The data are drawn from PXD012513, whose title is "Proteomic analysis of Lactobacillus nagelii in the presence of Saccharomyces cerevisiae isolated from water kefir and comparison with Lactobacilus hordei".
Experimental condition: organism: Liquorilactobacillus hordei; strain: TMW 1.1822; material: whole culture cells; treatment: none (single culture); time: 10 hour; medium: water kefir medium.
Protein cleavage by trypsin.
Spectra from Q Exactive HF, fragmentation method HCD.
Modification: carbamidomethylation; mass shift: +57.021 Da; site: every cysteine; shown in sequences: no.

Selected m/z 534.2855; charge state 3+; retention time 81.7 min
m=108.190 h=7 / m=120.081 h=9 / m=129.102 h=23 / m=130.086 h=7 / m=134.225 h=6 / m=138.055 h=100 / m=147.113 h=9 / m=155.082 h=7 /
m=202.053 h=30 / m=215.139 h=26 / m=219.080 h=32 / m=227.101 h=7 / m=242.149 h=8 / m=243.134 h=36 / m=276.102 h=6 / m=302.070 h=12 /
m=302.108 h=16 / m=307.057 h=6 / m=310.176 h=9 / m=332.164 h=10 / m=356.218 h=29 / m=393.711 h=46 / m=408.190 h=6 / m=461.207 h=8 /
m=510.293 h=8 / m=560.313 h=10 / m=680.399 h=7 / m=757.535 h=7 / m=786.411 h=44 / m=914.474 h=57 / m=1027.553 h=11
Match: AM[Oxidation]LELLGAPEHLYK (0.99)
Modifications: oxidation on M2 | Chemical formula: C73H117N17O21S | Calculated monoisotopic mass: 1599.8331 Da | Mass error: +1.0 ppm | Explained intensity: 66% | Protein match: NH(3)-dependent NAD(+) synthetase (nadE, A0A3Q8CX52) | Protein positions: 195-208 | Species: Liquorilactobacillus hordei | Measured neutral mass: 1599.835 Da | Stretches of unproven order: A1-M2, G7-A8, P9-E10, H11-L12
Peak identities: 129.102: y1-H2O+, 130.086: y1-NH3+, 147.113: y1+, 155.082: b2-CH4SO+, 215.139: internal LE-CO, 219.080: b2+, 227.101: internal PE, 242.149: internal LGA, 243.134: internal LE, 310.176: y2+, 332.164: b3+, 356.218: internal LEL, 393.711: y6++, 461.207: b4+, 510.293: b5-CH4SO+, 560.313: y4+, 680.399: b7-CH4SO+, 786.411: y6+, 914.474: y8+, 1027.553: y9+